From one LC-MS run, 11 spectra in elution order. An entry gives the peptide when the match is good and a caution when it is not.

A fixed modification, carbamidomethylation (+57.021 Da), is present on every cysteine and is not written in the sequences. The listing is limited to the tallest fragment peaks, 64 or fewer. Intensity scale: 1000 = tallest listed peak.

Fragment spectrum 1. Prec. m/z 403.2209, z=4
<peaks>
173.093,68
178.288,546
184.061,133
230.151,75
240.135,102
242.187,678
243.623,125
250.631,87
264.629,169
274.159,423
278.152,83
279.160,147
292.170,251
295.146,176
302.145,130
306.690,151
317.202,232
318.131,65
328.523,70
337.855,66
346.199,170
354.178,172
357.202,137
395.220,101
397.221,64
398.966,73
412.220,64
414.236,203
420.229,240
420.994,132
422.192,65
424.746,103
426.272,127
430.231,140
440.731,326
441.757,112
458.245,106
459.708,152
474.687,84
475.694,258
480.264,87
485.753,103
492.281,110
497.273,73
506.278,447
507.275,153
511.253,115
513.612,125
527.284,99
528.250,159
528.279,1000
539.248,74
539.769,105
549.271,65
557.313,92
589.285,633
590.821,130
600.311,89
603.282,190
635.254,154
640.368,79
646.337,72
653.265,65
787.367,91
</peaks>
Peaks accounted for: 173.09 (b2), 242.19 (y2-18), 337.86 (b9^3+), 398.97 (parent-17^4+), 412.22 (b4-18), 414.24 (y4), 430.23 (b4), 441.76 (b8^2+), 485.75 (y9^2+), 497.27 (b9-18^2+), 506.28 (b9^2+), 511.25 (y5-17), 513.61 (y14^3+), 527.28 (b5), 528.28 (y5), 590.82 (y11^2+), 640.37 (b6), 646.34 (y12-18^2+)
Top hit: ATKEPIKNEANN[Ammonia-loss]GLK, probability 55%; or ATKEPIKNEAN[Ammonia-loss]NGLK, probability 15%
The site of the modification is ambiguous.

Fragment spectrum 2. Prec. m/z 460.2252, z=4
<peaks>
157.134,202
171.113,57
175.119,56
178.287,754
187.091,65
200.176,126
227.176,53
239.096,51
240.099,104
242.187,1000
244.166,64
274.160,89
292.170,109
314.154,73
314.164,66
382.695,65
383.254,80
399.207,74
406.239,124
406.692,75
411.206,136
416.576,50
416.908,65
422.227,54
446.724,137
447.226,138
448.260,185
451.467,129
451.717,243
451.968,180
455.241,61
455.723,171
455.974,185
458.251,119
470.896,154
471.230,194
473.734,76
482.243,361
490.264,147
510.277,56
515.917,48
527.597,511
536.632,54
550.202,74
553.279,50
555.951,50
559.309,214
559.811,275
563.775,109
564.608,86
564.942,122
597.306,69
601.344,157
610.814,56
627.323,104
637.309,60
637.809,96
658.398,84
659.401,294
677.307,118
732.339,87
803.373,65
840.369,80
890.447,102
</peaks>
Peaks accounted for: 175.12 (y1), 240.10 (b2-18), 314.16 (y5^2+), 382.70 (y6^2+), 411.21 (y7^2+), 446.72 (y8^2+), 447.23 (y8^2+ 13C), 455.24 (internal GLHF), 455.72 (parent-18^4+), 455.97 (parent-17^4+), 470.90 (y12^3+), 471.23 (y12^3+ 13C), 482.24 (y9^2+), 490.26 (y4), 527.60 (y14^3+), 563.78 (y10^2+), 627.32 (y5), 637.31 (y11^2+)
Top hit: EQGLHFYAAGHHATE[Methyl]R, probability 85%
Modifications: methylation on E15 | Molecular formula: C81H116N26O24 | Share of listed intensity explained: 30% | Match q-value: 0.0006 | Residues whose order the peaks leave open: E1-Q2, G3-L4, A13-E15

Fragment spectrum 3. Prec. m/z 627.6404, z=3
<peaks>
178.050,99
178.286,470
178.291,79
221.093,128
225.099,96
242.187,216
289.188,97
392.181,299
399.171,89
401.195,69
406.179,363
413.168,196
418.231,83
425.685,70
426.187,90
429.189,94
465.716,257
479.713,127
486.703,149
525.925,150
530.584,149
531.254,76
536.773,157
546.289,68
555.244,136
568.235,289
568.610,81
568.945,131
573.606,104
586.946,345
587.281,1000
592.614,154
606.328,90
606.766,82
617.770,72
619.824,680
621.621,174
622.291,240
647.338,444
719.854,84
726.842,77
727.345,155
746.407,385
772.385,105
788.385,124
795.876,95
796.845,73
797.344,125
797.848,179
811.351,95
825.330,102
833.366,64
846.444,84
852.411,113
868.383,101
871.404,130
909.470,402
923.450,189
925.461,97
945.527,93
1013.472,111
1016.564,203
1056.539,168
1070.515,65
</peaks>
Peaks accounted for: no ion series assigned
Top hit: unidentified

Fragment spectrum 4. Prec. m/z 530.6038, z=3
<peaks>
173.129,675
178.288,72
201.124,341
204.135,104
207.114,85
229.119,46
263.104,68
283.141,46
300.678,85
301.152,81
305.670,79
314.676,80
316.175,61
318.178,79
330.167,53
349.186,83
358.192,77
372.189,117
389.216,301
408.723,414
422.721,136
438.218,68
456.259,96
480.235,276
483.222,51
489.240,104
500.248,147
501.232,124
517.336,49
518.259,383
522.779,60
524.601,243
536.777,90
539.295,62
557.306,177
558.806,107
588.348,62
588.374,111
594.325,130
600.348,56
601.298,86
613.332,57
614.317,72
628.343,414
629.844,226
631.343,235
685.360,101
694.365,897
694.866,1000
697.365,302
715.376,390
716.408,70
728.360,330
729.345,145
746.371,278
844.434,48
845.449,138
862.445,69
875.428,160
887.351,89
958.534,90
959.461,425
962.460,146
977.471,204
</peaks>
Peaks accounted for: 204.14 (y2), 301.15 (y3-17), 305.67 (b6-18^2+), 314.68 (b6^2+), 316.18 (y6^2+), 318.18 (y3), 349.19 (b7-18^2+), 358.19 (b7^2+), 372.19 (y4-17), 389.22 (y4), 422.72 (b8-18^2+), 438.22 (y8^2+), 456.26 (b4), 480.24 (b9^2+), 500.25 (y5-18), 501.23 (y5-17), 518.26 (y5), 524.60 (parent-18^3+), 536.78 (b10^2+), 539.30 (b5-18), 557.31 (b5), 600.35 (a6), 601.30 (b11^2+), 613.33 (y6-18), 614.32 (y6-17), 628.34 (b6), 631.34 (y6), 697.37 (b7-18), 715.38 (b7), 728.36 (y7), 844.43 (b8-18), 862.45 (b8), 875.43 (y8), 959.46 (b9), 962.46 (y9)
Top hit: LRGETASFD[Dehydrated]IEANGK, probability 65%

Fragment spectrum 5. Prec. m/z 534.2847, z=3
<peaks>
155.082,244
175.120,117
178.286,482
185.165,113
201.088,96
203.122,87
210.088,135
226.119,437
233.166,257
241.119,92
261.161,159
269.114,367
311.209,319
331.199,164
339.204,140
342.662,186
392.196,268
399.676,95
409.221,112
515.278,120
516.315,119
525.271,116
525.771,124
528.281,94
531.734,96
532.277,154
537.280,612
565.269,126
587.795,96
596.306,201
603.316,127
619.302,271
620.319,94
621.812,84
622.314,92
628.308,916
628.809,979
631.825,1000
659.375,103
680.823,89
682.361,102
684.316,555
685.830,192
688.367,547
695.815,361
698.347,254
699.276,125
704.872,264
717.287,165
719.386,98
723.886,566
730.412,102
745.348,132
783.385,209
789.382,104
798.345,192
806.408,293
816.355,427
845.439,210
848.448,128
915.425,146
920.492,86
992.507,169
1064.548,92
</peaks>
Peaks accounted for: 155.08 (b2), 226.12 (b3), 311.21 (a4), 331.20 (y3), 339.20 (b4), 515.28 (y15^3+), 516.32 (y5), 528.28 (parent-18^3+), 532.28 (y10^2+), 587.80 (y11-17^2+), 596.31 (y11^2+), 631.83 (y12^2+), 659.38 (y6), 688.37 (y13^2+), 723.89 (y14^2+), 730.41 (y7), 845.44 (y8), 992.51 (y9)
Top hit: GPAIAQAFDAE[Methyl]GKPSK, probability 90%
Modifications: methylation on E11 | Molecular formula: C71H113N19O23 | Share of listed intensity explained: 32% | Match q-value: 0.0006 | Residues whose order the peaks leave open: G12-K13, P14-K16

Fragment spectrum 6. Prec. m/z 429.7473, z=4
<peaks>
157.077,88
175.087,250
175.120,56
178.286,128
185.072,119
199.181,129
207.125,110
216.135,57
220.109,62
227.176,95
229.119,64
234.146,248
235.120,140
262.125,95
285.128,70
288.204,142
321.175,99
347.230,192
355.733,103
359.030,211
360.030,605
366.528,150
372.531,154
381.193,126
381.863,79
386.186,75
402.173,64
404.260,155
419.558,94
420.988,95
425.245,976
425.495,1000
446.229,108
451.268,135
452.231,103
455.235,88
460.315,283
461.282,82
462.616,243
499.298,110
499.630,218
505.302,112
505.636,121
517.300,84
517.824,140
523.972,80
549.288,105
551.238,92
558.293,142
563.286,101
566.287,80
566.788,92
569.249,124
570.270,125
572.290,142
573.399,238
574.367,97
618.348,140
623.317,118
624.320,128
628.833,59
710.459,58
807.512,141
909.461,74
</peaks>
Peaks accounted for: 175.09 (a1), 199.18 (internal LI-28), 207.13 (internal PH-28), 216.14 (y2-18), 227.18 (internal LI), 234.15 (y2), 235.12 (internal PH), 285.13 (b4^2+), 347.23 (y3), 355.73 (y6^2+), 381.86 (b9^3+), 404.26 (y7^2+), 419.56 (b10^3+), 425.25 (parent-18^4+), 425.50 (parent-17^4+), 446.23 (b7-18^2+), 455.24 (b7^2+), 460.32 (y4), 461.28 (y8^2+), 462.62 (y12^3+), 505.30 (y13^3+), 505.64 (y13^3+ 13C), 517.82 (y9^2+), 551.24 (b4-18), 563.29 (b9-18^2+), 569.25 (b4), 572.29 (b9^2+), 573.40 (y5), 574.37 (y10^2+), 628.83 (b10^2+), 710.46 (y6), 807.51 (y7), 909.46 (b7)
Top hit: W[Oxidation]QTHLINPHIILSK, probability 75%; or WQTH[Oxidation]LINPHIILSK, probability 10%
The site of the modification is ambiguous.

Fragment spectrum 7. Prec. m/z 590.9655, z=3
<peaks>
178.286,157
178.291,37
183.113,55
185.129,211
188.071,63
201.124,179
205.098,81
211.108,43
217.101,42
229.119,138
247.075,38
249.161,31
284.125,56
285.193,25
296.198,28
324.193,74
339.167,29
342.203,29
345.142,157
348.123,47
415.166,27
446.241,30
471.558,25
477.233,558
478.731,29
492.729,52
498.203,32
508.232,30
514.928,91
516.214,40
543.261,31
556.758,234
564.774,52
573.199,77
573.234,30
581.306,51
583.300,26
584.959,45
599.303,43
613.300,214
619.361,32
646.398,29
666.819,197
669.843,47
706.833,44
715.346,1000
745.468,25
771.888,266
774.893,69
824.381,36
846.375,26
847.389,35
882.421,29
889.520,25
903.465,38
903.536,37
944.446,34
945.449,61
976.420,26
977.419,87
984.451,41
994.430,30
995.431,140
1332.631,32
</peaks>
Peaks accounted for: 201.12 (a2), 205.10 (y1), 211.11 (b2-18), 229.12 (b2), 324.19 (b3-18), 342.20 (b3), 446.24 (y3), 477.23 (y11^3+), 514.93 (y12^3+), 583.30 (y4), 584.96 (parent-18^3+), 666.82 (y10^2+), 706.83 (y11-17^2+), 715.35 (y11^2+), 771.89 (y12^2+), 774.89 (b13-18^2+), 1332.63 (y10)
Top hit: EVLPPQHNCLHQLW, probability 90%
Modifications: only the fixed ones | Molecular formula: C80H119N23O21S | Share of listed intensity explained: 52% | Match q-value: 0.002 | Peptide ends: one end was not made by the enzyme | Residues whose order the peaks leave open: E1-V2, P5-L10, Q12-L13

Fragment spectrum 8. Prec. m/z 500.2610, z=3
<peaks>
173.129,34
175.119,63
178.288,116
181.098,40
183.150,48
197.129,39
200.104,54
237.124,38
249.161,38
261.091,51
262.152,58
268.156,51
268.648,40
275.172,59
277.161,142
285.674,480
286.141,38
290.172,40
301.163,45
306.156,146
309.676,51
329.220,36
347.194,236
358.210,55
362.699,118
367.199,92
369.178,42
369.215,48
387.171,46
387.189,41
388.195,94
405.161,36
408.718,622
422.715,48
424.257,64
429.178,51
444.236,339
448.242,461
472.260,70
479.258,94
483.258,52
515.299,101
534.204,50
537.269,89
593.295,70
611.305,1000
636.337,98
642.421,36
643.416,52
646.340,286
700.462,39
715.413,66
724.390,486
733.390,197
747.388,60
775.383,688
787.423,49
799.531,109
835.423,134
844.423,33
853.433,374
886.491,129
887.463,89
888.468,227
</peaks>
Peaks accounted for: 261.09 (internal ME), 290.17 (y2), 306.16 (y5^2+), 329.22 (b3), 347.19 (y3), 362.70 (y6^2+), 388.20 (b6^2+), 405.16 (internal SWM), 448.24 (y4), 515.30 (b4), 534.20 (internal SWME), 593.30 (y5-18), 611.31 (y5), 646.34 (b5), 724.39 (y6), 747.39 (a6), 775.38 (b6), 835.42 (y7-18), 853.43 (y7), 888.47 (b7)
Top hit: KISWMEIYTGE[Methyl]K, probability 90%
Modifications: methylation on E11 | Molecular formula: C69H107N15O20S | Share of listed intensity explained: 54% | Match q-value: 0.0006 | Residues whose order the peaks leave open: K1-S3, E11-K12

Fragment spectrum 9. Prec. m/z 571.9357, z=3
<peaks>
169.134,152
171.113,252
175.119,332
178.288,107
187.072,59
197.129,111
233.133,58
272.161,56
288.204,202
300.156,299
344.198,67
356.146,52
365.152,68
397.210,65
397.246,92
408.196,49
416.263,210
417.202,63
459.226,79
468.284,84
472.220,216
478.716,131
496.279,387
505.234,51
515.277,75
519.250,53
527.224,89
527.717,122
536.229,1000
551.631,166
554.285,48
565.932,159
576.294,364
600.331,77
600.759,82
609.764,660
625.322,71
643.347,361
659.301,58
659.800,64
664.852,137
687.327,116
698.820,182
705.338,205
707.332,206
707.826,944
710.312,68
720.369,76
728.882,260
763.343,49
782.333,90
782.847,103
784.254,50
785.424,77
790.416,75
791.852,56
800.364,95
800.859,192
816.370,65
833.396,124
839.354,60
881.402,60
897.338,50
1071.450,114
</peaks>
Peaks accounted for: 169.13 (internal PV-28), 171.11 (b2), 175.12 (y1), 187.07 (internal GE), 197.13 (internal PV), 272.16 (a3), 288.20 (y2), 300.16 (b3), 344.20 (internal PVF), 397.21 (b4), 408.20 (y6-18^2+), 416.26 (y3), 417.20 (y6^2+), 468.28 (a5), 472.22 (y11^3+), 496.28 (b5), 527.22 (y8-18^2+), 527.72 (y8-17^2+), 536.23 (y8^2+), 565.93 (parent-18^3+), 576.29 (y4), 600.76 (y9-18^2+), 609.76 (y9^2+), 643.35 (b6), 659.30 (y10^2+), 659.80 (y10^2+ 13C), 687.33 (y5-18), 698.82 (y11-18^2+), 705.34 (y5), 707.83 (y11^2+), 710.31 (internal PVFD[Cation:Al]VQ), 763.34 (y12-18^2+), 782.33 (b7), 791.85 (y13-18^2+), 800.86 (y13^2+), 816.37 (y6-17), 833.40 (y6), 881.40 (b8), 1071.45 (y8)
Top hit: LGEPVFDVQECQIR with an aluminium ion in place of three protons (+23.958 Da) (unlocalised), probability 90%

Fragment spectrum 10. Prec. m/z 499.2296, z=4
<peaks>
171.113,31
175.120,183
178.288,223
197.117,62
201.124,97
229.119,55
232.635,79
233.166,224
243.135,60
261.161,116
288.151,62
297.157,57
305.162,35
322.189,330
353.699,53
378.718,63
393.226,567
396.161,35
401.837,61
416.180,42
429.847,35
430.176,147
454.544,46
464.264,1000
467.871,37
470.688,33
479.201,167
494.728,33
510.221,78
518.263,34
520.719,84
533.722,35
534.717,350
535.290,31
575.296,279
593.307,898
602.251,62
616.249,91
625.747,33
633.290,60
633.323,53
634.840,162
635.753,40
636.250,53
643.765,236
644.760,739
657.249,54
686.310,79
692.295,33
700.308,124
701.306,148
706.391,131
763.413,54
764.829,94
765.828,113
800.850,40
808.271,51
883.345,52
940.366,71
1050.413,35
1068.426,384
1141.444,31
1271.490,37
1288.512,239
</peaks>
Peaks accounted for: 171.11 (internal GL), 175.12 (y1), 197.12 (y3^2+), 232.64 (y4^2+), 233.17 (a2), 243.14 (internal IE), 261.16 (b2), 288.15 (y5-18^2+), 297.16 (y5^2+), 305.16 (y2-17), 322.19 (y2), 353.70 (y6^2+), 393.23 (y3), 464.26 (y4), 494.73 (parent-18^4+), 518.26 (b4), 575.30 (y5-18), 593.31 (y5), 633.29 (b5), 706.39 (y6), 763.41 (y7), 883.35 (b7), 940.37 (b8), 1050.41 (b9-18), 1068.43 (b9), 1271.49 (b11-17), 1288.51 (b11)
Top hit: FIEQDPEGQYGLEAAFR plus an aluminium ion in place of three protons (+23.958 Da), site not determined, probability 90%

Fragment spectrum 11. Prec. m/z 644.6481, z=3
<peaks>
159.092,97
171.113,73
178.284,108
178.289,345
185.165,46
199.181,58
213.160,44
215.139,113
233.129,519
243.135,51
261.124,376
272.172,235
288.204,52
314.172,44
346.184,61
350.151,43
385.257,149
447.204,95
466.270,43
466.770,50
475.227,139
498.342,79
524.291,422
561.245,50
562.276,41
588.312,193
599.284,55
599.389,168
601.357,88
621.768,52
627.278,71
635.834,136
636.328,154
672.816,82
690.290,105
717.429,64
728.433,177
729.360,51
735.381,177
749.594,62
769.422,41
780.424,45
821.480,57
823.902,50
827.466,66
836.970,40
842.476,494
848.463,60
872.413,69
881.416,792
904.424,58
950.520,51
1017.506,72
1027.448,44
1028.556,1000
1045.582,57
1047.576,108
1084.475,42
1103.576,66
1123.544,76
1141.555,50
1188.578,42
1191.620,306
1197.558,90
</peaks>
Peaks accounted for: 159.09 (Imm-W), 171.11 (b2), 346.18 (y3), 475.23 (y4), 588.31 (y5), 599.28 (b10^2+), 672.82 (b11^2+), 729.36 (b12^2+), 735.38 (y6), 823.90 (y13^2+), 848.46 (y7), 872.41 (y14-18^2+), 881.42 (y14^2+), 1084.48 (b9), 1197.56 (b10)
Top hit: GIDDNW[Dioxidation]HLTLFIENGR, probability 35%

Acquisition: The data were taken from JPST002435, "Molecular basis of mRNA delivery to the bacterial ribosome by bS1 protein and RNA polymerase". Derived from Escherichia coli. Sample details: fraction: peptide SEC fraction 11. The protein sample was treated with trypsin for digestion. Fragmentation was carried out by HCD, with Orbitrap Fusion Lumos as the instrument.